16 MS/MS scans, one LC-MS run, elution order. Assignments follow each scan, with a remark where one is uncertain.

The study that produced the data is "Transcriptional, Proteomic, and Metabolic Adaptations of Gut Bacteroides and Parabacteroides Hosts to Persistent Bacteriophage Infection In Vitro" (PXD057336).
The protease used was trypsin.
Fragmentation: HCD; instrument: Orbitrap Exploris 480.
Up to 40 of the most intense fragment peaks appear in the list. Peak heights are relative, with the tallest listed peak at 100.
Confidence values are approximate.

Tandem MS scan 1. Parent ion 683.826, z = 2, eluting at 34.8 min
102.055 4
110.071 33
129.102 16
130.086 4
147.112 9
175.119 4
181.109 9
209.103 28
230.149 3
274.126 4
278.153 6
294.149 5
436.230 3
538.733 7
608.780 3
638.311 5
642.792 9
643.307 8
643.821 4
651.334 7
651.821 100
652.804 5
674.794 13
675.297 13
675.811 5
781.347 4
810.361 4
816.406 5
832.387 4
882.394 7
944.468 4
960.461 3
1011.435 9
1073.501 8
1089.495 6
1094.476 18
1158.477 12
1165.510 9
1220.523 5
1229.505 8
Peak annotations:
147.112 → y1
294.149 → y2
816.406 → b8
944.468 → b9
1073.501 → b10
1220.523 → b11
129.102 → y1-H2O
130.086 → y1-NH3
230.149 → y2-CH4SO
102.055 → imm. E
First choice: RAMAVASEQEM[Oxidation]K
Est. probability: 50%
Could also be: RAM[Oxidation]AVASEQEMK - 35%
Another precursor seems to contribute: HAM[Oxidation]ETSEEFNR (2+, m/z 683.79): y1 175.119, b2 209.103, y3 436.230, y6 781.347, y7 882.394, y8 1011.435, y9 1158.477, y10 1229.505

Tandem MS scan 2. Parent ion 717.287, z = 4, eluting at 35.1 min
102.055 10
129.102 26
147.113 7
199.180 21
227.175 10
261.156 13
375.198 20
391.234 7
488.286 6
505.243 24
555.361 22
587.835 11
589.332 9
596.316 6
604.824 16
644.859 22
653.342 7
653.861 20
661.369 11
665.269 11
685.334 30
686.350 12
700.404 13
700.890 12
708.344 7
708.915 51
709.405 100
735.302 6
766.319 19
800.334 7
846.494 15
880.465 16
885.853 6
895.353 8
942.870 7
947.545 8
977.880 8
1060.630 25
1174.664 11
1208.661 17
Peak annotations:
147.113 → y1
505.243 → y4
665.269 → y5
766.319 → y6
895.353 → y7
391.234 → b3
488.286 → b4
735.302 → b13^2
885.853 → b16^2
942.870 → b18^2
129.102 → y1-H2O
977.880 → b19-NH3^2
102.055 → imm. E
First choice: KYVPC[Carbamidomethyl]DHC[Carbamidomethyl]HGSGAEGDGGSETC[Carbamidomethyl]PTC[Carbamidomethyl]K
Est. probability: 90%
Theoretical neutral mass: 2865.1211 Da
Another precursor seems to contribute: IIATRPGHTINNK (2+, m/z 717.91): b2 227.175, y2 261.156, y3 375.198, b5 555.361, y5 589.332, b8 846.494, y8 880.465, b9 947.545, b10 1060.630, b11 1174.664

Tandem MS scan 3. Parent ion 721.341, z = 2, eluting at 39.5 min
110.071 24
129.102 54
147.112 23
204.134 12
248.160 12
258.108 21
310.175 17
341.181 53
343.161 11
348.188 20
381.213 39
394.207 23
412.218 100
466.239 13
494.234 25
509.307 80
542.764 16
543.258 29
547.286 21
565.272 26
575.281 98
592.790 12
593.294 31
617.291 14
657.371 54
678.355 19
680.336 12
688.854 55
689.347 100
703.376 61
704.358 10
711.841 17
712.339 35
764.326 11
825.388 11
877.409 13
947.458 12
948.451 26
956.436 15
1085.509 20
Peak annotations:
956.436 → y8
689.347 → precursor-CH4SO^2
712.339 → precursor-H2O^2
110.071 → imm. H
First choice: DVTAVTAHM[Oxidation]NNPR
Est. probability: 60%

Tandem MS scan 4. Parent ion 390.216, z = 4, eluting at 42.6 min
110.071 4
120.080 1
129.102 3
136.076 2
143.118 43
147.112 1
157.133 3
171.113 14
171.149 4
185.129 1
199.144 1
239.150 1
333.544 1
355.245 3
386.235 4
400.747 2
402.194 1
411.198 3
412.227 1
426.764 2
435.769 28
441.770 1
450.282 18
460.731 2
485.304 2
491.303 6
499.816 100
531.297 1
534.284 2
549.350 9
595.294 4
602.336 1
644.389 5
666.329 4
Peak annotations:
147.112 → y1
412.227 → y3
411.198 → b7^2
460.731 → b8^2
129.102 → y1-H2O
602.336 → y10-NH3^2
402.194 → b7-H2O^2
110.071 → imm. H
First choice: HTVRPDDVLIHQK
Est. probability: 90%
Theoretical neutral mass: 1556.8423 Da

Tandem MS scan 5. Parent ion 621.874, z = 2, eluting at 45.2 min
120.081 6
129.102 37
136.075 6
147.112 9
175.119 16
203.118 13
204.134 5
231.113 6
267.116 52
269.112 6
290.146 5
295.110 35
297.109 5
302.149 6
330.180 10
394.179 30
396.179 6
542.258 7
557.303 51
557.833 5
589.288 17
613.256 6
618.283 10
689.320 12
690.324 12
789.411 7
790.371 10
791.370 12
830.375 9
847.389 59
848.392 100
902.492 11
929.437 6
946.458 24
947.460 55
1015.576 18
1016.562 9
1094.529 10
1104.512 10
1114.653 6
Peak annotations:
147.112 → y1
789.411 → y6
902.492 → y7
1015.576 → y8
1114.653 → y9
557.833 → y9^2
129.102 → y1-H2O
First choice: KVILDEIERK
Est. probability: 90%
Theoretical neutral mass: 1241.7343 Da
Another precursor seems to contribute: M[Oxidation]FVGTAAQEDR (2+, m/z 620.78): y1 175.119, y2 290.146, b2 295.110, b3 394.179, y5 618.283, y6 689.320, y7 790.371, y8 847.389, y9 946.458

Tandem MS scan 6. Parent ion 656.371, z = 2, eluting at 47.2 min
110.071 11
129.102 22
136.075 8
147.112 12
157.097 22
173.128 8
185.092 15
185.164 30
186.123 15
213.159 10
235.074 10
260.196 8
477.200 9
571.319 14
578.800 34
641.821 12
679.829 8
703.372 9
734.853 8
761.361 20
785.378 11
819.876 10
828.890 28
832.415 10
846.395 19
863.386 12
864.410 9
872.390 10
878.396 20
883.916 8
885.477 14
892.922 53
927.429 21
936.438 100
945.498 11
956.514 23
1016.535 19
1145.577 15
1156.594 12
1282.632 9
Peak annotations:
885.477 → y9
956.514 → y10
571.319 → y12^2
First choice: AVGKAGDITGGLPR
Est. probability: 60%

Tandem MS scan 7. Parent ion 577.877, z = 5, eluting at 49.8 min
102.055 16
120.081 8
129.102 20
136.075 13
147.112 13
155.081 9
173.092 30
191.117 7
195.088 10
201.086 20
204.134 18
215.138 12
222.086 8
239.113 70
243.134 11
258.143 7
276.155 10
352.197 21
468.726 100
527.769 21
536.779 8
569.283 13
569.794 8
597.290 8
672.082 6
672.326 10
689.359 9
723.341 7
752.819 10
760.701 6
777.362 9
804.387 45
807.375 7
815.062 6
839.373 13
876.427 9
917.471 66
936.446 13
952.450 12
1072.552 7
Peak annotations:
147.112 → y1
276.155 → y2
777.362 → y6
876.427 → y7
1072.552 → y9
536.779 → y9^2
760.701 → y20^3
815.062 → y21^3
201.086 → b2
129.102 → y1-H2O
258.143 → y2-H2O
527.769 → y9-H2O^2
173.092 → a2
102.055 → imm. E
136.075 → imm. Y
First choice: AELEYIEQDKHEEGAAPVVEEKDEK
Est. probability: 90%
Theoretical neutral mass: 2884.3614 Da

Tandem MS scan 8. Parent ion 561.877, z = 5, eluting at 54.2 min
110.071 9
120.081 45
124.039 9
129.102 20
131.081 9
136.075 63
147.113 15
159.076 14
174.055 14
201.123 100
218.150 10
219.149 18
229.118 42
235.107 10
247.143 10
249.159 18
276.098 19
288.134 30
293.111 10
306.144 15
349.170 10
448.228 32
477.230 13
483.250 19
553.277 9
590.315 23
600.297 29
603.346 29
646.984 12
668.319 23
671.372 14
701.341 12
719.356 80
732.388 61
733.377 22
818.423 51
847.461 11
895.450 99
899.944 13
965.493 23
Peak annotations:
147.113 → y1
218.150 → y2
671.372 → y7
899.944 → y18^2
600.297 → y18^3
668.319 → y20^3
701.341 → y21^3
477.230 → b4
129.102 → y1-H2O
201.123 → y2-NH3
719.356 → y14-NH3^2
249.159 → a2
229.118 → int. EV
235.107 → int. YA
110.071 → imm. H
136.075 → imm. Y
First choice: IYAEVAGVGM[Oxidation]SADAHHLTASHPEGLGAK
Est. probability: 90%
Theoretical neutral mass: 2804.3552 Da
Another precursor seems to contribute: ASFVELQDSK (2+, m/z 562.28): b2 159.076, b3 306.144, y3 349.170, y5 590.315, y7 818.423, y8 965.493

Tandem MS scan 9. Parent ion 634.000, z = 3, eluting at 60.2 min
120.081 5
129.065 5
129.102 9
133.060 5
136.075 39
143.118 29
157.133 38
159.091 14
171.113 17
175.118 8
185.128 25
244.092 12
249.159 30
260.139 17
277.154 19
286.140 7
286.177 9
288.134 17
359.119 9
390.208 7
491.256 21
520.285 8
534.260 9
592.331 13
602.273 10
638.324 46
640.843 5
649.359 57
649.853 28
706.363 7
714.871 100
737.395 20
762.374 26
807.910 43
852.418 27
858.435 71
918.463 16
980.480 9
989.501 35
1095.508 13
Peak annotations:
175.118 → y1
592.331 → y11^2
714.871 → y13^2
807.910 → y14^2
858.435 → y15^2
185.128 → b2
286.177 → b3
640.843 → y12-NH3^2
706.363 → y13-NH3^2
157.133 → a2
260.139 → int. TW-CO
288.134 → int. TW
159.091 → imm. W
First choice: AITWMNSTVNGRPVTPR
Est. probability: 90%
Theoretical neutral mass: 1898.9785 Da
Another precursor seems to contribute: GLDQDVFTTNR (2+, m/z 633.30): b2 171.113, b3 286.140, y3 390.208, y4 491.256, y5 638.324, y6 737.395, y7 852.418, y8 980.480, y9 1095.508

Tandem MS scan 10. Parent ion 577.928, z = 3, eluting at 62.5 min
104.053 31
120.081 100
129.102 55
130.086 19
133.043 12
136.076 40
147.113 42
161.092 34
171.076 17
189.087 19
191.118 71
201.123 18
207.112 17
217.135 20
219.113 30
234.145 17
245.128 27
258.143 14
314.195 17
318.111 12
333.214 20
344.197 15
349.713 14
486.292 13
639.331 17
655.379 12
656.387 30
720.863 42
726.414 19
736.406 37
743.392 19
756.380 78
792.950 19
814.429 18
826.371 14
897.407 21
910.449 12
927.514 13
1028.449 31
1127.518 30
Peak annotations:
147.113 → y1
826.371 → y6
897.407 → y7
1028.449 → y8
1127.518 → y9
189.087 → b2
129.102 → y1-H2O
130.086 → y1-NH3
171.076 → b2-H2O
161.092 → a2
318.111 → int. ADM
104.053 → imm. M
136.076 → imm. Y
First choice: TSADMVVMAYHDTYK
Est. probability: 90%
Theoretical neutral mass: 1730.7644 Da

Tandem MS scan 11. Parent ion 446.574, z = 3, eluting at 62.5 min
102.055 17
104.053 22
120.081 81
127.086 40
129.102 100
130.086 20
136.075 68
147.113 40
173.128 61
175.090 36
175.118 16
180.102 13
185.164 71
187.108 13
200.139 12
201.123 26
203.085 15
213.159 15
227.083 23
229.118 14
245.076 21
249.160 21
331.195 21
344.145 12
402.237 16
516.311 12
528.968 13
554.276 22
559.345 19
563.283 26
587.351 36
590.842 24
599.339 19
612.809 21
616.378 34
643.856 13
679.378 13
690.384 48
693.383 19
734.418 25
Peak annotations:
147.113 → y1
331.195 → y3
402.237 → y4
587.351 → y6
734.418 → y7
563.283 → y10^2
612.809 → y11^2
213.159 → b2
129.102 → y1-H2O
130.086 → y1-NH3
554.276 → y10-H2O^2
185.164 → a2
344.145 → int. VED
102.055 → imm. E
120.081 → imm. F
First choice: LVEDFFGKAPSK
Est. probability: 99%
Theoretical neutral mass: 1336.7027 Da

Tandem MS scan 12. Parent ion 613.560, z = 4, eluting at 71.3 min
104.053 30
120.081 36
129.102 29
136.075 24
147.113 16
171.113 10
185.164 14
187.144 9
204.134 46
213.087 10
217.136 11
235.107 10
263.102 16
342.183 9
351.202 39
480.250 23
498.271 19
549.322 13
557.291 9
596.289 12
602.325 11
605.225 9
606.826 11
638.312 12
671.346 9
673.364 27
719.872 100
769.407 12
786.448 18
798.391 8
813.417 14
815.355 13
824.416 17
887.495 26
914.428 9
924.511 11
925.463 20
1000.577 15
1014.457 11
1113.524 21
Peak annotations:
557.291 → y10^2
606.826 → y11^2
671.346 → y12^2
719.872 → y13^2
480.250 → y13^3
769.407 → y14^2
605.225 → b5
815.355 → b7
914.428 → b8
104.053 → imm. M
First choice: M[Oxidation]DNDIPLVVPEVNAADAKDRPR
Est. probability: 90%
Theoretical neutral mass: 2450.2224 Da
Another precursor seems to contribute: IGMTSVFSAEGK (2+, m/z 613.81): y1 147.113, b2 171.113, y2 204.134, y6 638.312, y8 824.416, y9 925.463, y11 1113.524

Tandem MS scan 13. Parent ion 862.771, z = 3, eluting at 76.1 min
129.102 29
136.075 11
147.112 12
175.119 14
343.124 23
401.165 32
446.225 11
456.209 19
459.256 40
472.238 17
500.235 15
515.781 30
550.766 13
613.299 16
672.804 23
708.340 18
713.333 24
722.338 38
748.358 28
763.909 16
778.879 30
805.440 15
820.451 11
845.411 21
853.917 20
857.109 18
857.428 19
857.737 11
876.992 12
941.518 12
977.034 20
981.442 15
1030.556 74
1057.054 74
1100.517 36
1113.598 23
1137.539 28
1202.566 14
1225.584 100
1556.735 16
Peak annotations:
147.112 → y1
805.440 → y7
1030.556 → y9
515.781 → y9^2
672.804 → b12^2
722.338 → b13^2
778.879 → b14^2
129.102 → y1-H2O
713.333 → b13-H2O^2
First choice: KGVLRDENDDDSVIPQITPAEFK
Est. probability: 60%

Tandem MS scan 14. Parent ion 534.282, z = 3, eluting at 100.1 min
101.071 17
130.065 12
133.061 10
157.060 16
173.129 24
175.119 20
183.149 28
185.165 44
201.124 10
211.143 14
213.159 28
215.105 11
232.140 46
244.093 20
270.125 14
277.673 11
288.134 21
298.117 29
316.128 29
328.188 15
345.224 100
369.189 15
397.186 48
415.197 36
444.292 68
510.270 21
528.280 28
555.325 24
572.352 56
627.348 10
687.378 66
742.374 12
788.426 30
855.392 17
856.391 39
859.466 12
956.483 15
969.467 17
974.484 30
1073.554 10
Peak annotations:
175.119 → y1
232.140 → y2
345.224 → y3
444.292 → y4
572.352 → y5
687.378 → y6
788.426 → y7
859.466 → y8
974.484 → y9
1073.554 → y10
316.128 → b2
415.197 → b3
528.280 → b4
627.348 → b5
742.374 → b6
555.325 → y5-NH3
956.483 → y9-H2O
298.117 → b2-H2O
397.186 → b3-H2O
510.270 → b4-H2O
288.134 → a2
185.165 → int. VI-CO
213.159 → int. VI
244.093 → int. DQ
328.188 → int. IVD
101.071 → imm. Q
First choice: EWVIVDATDQVLGR
Est. probability: 99%
Theoretical neutral mass: 1599.8257 Da

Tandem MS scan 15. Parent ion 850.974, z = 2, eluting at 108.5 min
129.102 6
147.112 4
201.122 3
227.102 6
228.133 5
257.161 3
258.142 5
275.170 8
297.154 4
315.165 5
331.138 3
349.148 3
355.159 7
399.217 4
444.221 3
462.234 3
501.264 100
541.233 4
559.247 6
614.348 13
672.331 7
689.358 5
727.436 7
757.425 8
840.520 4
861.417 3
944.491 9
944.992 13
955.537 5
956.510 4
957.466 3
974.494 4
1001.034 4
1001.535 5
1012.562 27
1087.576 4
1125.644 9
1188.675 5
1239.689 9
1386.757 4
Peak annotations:
147.112 → y1
275.170 → y2
501.264 → y4
614.348 → y5
727.436 → y6
840.520 → y7
955.537 → y8
1012.562 → y9
1125.644 → y10
1239.689 → y11
1386.757 → y12
228.133 → b3
315.165 → b4
462.234 → b5
689.358 → b7
974.494 → b10
1087.576 → b11
129.102 → y1-H2O
257.161 → y2-H2O
258.142 → y2-NH3
297.154 → b4-H2O
444.221 → b5-H2O
559.247 → b6-NH3
672.331 → b7-NH3
957.466 → b10-NH3
201.122 → int. LS
227.102 → int. PE
331.138 → int. SFN-H2O
349.148 → int. SFN
355.159 → int. PEQ
First choice: GGLSFNLGDIIIPEQK
Est. probability: 90%
Theoretical neutral mass: 1699.9145 Da

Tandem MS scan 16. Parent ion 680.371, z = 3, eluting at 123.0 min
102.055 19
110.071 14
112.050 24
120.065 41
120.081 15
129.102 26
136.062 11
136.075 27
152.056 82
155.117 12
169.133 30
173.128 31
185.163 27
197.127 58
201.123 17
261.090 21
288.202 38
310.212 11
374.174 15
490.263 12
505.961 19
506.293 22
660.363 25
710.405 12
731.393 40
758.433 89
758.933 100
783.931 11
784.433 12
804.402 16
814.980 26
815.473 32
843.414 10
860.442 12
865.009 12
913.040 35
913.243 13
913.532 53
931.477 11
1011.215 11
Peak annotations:
288.202 → y2
490.263 → y4
660.363 → y6
731.393 → y7
783.931 → y14^2
261.090 → b2
374.174 → b3
102.055 → imm. E
110.071 → imm. H
784.433 → y14^2 13C
First choice: MEIVHTIKDLQAGLSDLR
Est. probability: 90%
Theoretical neutral mass: 2038.0881 Da